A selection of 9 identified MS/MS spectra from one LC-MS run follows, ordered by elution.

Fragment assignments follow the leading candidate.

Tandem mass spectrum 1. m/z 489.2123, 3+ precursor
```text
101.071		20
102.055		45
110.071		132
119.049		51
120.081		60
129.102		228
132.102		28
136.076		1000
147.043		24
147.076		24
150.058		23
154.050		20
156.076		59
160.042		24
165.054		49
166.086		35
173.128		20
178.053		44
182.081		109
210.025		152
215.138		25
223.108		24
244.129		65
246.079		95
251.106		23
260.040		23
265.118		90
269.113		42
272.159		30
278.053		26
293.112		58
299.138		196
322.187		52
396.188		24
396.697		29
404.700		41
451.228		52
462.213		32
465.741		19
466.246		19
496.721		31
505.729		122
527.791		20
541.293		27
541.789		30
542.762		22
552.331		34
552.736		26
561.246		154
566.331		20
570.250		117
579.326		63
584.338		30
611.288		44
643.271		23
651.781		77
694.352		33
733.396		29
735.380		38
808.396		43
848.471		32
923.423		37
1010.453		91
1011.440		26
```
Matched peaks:
166.086	y1
322.187	y2
451.228	y3
579.326	y4
694.352	y5
808.396	y6
404.700	y6^2+
923.423	y7
462.213	y7^2+
1010.453	y8
505.729	y8^2+
570.250	y9^2+
651.781	y10^2+
396.188	y6-NH3^2+
496.721	y8-H2O^2+
561.246	y9-H2O^2+
643.271	y10-NH3^2+
299.138	a2
244.129	internal-DK
265.118	internal-YE-CO
293.112	internal-YE
102.055	imm(E)
120.081	imm(F)
136.076	imm(Y)
Interpretation: YYESDNDKERF [very strong]
Chemical formula: C64H88N16O24
Bond coverage: 10 of 10
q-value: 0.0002
Order taken from the database: none

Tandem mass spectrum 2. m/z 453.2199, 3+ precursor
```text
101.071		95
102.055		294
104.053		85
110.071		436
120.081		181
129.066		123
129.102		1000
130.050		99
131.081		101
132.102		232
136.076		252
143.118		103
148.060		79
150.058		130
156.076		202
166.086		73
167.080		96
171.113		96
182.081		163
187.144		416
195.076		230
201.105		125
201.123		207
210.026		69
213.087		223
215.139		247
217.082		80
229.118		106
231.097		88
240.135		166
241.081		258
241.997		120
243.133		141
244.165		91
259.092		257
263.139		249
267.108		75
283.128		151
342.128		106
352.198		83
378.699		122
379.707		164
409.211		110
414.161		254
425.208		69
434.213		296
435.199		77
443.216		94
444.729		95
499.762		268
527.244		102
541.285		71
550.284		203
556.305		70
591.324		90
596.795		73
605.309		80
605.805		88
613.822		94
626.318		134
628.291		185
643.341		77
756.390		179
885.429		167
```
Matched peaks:
148.060	y1
414.161	y3
527.244	y4
628.291	y5
756.390	y6
378.699	y6^2+
885.429	y7
443.216	y7^2+
499.762	y8^2+
550.284	y9^2+
259.092	b2
541.285	b9^2+
605.805	b10^2+
130.050	y1-H2O
434.213	y7-H2O^2+
241.081	b2-H2O
342.128	b3-H2O
596.795	b10-H2O^2+
102.055	a1
231.097	a2
352.198	internal-TIH
110.071	imm(H)
Interpretation: EETLEKTIHEE [very strong]
Chemical formula: C57H92N14O24
Bond coverage: 9 of 10
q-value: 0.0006
Order taken from the database: none

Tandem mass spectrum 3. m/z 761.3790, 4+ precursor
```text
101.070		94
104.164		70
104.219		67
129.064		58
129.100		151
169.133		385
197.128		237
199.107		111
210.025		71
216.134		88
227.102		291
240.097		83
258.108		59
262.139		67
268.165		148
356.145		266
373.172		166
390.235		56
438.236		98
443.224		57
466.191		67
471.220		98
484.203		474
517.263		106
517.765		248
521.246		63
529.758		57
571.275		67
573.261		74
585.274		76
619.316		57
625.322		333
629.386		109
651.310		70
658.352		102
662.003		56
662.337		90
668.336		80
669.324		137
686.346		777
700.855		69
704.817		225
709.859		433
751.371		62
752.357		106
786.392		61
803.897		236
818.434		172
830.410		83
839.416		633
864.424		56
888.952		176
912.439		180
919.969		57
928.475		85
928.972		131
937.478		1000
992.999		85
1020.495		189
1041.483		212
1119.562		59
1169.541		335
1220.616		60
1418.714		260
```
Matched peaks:
262.139	y2
390.235	y3
818.434	y7
1020.495	y9
1119.562	y10
1220.616	y11
1418.714	y13
709.859	y13^2+
803.897	y15^2+
839.416	y16^2+
888.952	y17^2+
937.478	y18^2+
625.322	y18^3+
786.392	y22^3+
216.134	b2
573.261	b6
686.346	b7
912.439	b9
1041.483	b10
521.246	b10^2+
1169.541	b11
585.274	b11^2+
129.100	y1-H2O
700.855	y13-H2O^2+
751.371	y14-H2O^2+
830.410	y16-H2O^2+
928.475	y18-H2O^2+
928.972	y18-NH3^2+
992.999	y19-NH3^2+
199.107	b2-NH3
668.336	b7-H2O
669.324	b7-NH3
658.352	a7
129.064	internal-AG
169.133	internal-PV-CO
197.128	internal-PV
227.102	internal-PE
240.097	internal-EQ-H2O
258.108	internal-EQ
268.165	internal-PVA
356.145	internal-PEE
484.203	internal-PEEQ
101.070	imm(Q)
Interpretation: SKAGDNIPEEQPVASTPTTVSDGENKKDK [very strong]
Chemical formula: C126H208N36O51
Bond coverage: 16 of 28
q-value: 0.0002
Order taken from the database: S1-K2, A3-N6, P8-E9, S15-T16, P17-T18, S21-D22, G23-K26, D28-K29

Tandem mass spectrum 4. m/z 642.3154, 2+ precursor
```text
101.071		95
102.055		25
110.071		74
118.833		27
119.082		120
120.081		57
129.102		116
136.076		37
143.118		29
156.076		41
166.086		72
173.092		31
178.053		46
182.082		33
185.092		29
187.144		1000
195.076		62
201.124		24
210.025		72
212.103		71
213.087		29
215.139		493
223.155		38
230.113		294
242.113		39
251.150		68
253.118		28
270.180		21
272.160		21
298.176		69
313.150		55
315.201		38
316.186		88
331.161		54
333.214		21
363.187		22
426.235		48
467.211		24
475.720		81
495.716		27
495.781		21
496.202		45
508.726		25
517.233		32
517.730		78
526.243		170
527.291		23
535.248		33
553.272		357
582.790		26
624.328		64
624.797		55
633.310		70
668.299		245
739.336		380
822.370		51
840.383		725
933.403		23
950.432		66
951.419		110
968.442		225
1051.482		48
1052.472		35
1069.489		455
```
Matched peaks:
166.086	y1
253.118	y2
553.272	y5
668.299	y6
739.336	y7
840.383	y8
968.442	y9
1069.489	y10
535.248	y10^2+
215.139	b2
316.186	b3
822.370	y8-H2O
950.432	y9-H2O
951.419	y9-NH3
475.720	y9-H2O^2+
1051.482	y10-H2O
1052.472	y10-NH3
526.243	y10-H2O^2+
582.790	y11-H2O^2+
298.176	b3-H2O
426.235	b4-H2O
187.144	a2
633.310	prec-H2O^2+
173.092	internal-TA
212.103	internal-TQ-H2O
230.113	internal-TQ
313.150	internal-TQT-H2O
331.161	internal-TQT
101.071	imm(Q)
120.081	imm(F)
Interpretation: TLTQTADGRSSF [very strong]
Chemical formula: C53H86N16O21
Bond coverage: 8 of 11
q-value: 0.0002
Order taken from the database: T1-L2, G8-S10

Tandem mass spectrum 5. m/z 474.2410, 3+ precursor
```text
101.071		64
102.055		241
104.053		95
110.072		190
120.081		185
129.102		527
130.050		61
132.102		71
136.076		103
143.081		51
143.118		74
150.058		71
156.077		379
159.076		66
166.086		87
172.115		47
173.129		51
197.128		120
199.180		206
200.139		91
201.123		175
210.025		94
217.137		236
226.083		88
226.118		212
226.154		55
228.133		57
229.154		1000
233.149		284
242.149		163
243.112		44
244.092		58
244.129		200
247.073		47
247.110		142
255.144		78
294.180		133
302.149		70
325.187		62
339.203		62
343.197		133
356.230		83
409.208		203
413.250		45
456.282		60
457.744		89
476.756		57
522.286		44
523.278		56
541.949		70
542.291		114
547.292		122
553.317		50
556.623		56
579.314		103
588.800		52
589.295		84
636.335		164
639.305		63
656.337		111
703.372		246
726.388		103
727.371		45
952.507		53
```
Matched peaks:
166.086	y1
294.180	y2
409.208	y3
522.286	y4
579.314	y5
636.335	y6
356.230	b3
413.250	b4
542.291	b5
656.337	b6
226.118	b2-NH3
339.203	b3-NH3
639.305	b6-NH3
102.055	imm(E)
120.081	imm(F)
Interpretation: KNIGENEGGIDKF [very strong]
Chemical formula: C61H97N17O22
Bond coverage: 10 of 12
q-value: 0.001
Order taken from the database: K1-I3

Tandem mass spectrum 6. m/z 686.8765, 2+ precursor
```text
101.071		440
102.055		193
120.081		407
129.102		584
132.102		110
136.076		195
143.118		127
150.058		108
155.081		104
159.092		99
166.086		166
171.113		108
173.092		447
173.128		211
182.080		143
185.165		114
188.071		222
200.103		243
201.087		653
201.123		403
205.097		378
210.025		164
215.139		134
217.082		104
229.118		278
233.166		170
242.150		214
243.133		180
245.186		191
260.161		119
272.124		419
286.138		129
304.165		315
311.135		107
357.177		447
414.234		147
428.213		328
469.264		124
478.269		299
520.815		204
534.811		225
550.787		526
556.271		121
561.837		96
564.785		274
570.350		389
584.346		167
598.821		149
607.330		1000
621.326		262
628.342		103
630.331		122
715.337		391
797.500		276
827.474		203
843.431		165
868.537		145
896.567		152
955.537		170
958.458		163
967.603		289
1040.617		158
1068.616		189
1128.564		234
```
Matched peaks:
132.102	y1
245.186	y2
217.082	b2
715.337	b6
843.431	b7
958.458	b8
1128.564	b10
564.785	b10^2+
621.326	b11^2+
556.271	b10-NH3^2+
102.055	imm(E)
Interpretation: SENRVEKDGLIL [strong]
Chemical formula: C58H101N17O21
Bond coverage: 6 of 11
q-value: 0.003
Order taken from the database: S1-E2, N3-E6, G9-L10
Further peaks fit a co-eluting peptide: AEAVTRAKQIVW, charge 2, m/z 686.39; its peaks: b2 201.087, y1 205.097, b3 272.124, y2 304.165, b6 628.342, b8 827.474, b9 955.537, b10 1068.616

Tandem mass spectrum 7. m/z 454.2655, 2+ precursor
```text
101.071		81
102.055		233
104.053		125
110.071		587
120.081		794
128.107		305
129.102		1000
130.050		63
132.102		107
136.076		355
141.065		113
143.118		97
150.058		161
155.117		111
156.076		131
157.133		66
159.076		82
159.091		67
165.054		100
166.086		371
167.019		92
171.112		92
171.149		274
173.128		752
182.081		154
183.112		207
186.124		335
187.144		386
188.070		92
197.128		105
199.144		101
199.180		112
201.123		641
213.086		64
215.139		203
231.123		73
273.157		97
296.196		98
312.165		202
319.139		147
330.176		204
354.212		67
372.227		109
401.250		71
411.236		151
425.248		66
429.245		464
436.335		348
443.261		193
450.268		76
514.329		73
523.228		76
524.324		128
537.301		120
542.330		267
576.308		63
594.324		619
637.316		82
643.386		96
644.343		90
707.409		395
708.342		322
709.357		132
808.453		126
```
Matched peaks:
166.086	y1
450.268	y4
537.301	y5
594.324	y6
707.409	y7
354.212	y7^2+
808.453	y8
201.123	b2
576.308	y6-H2O
183.112	b2-H2O
296.196	b3-H2O
173.128	a2
273.157	internal-SGK
330.176	internal-GSGK
120.081	imm(F)
Interpretation: VTIGSGKVF [very strong]
Chemical formula: C42H70N10O12
Bond coverage: 6 of 8
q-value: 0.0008
Order taken from the database: G6-V8

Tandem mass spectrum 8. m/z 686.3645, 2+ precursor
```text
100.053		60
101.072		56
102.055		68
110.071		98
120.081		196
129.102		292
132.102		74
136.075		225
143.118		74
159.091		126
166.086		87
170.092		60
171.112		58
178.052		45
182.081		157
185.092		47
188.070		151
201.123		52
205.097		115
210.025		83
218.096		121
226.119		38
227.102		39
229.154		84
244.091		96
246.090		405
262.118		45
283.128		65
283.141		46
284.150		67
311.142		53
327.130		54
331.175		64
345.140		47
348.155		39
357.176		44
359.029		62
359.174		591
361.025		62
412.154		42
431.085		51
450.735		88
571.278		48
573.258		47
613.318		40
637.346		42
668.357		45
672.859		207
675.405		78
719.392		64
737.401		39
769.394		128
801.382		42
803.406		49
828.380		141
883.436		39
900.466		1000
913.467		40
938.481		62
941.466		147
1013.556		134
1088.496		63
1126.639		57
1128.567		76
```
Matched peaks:
182.081	y1
803.406	y7
900.466	y8
450.735	y8^2+
1013.556	y9
1126.639	y10
246.090	b2
359.174	b3
883.436	y8-NH3
218.096	a2
331.175	a3
185.092	internal-PS
110.071	imm(H)
136.075	imm(Y)
Interpretation: NMLIPSAARVHY [strong]
Chemical formula: C61H98N18O16S
Bond coverage: 5 of 11
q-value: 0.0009
Order taken from the database: N1-M2, S6-H11

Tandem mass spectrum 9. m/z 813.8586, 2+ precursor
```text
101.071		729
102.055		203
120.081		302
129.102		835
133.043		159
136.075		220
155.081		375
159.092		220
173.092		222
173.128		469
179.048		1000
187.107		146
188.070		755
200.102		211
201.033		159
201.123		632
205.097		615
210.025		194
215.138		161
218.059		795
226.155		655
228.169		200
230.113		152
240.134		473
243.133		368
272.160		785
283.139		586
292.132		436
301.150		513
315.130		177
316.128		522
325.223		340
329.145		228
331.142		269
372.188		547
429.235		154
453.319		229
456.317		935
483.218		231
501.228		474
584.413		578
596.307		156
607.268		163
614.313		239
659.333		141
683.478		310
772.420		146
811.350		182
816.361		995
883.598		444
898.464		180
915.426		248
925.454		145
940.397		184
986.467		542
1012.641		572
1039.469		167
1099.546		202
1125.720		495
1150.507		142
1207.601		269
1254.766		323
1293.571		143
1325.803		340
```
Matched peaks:
205.097	y1
811.350	y6
940.397	y7
1039.469	y8
218.059	b2
331.142	b3
816.361	b7
1293.571	b11
316.128	y2-H2O
1150.507	y9-NH3
101.071	imm(Q)
102.055	imm(E)
133.043	imm(C(cam))
136.075	imm(Y)
159.092	imm(W)
Interpretation: GC(+57.02)LEQVEKGYEEW [very strong]
Chemical formula: C71H103N17O25S
Bond coverage: 7 of 12
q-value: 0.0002
Order taken from the database: G1-C2, E4-Q5, K8-E11

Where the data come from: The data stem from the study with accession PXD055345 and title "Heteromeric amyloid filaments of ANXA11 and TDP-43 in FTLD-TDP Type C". The biological source of the sample is Homo sapiens. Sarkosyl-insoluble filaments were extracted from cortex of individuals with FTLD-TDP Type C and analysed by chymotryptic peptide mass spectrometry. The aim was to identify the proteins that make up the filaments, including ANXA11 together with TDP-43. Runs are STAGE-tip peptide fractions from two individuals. Experimental condition: material: prefrontal cortex, sarkosyl-insoluble filament extract; clinical group: FTLD-TDP type C; extract: sarkosyl-insoluble, chymotrypsin digest; fraction: 1. For digestion, chymotrypsin was used. Peptides were fragmented with HCD and the spectra were recorded on Q Exactive Plus.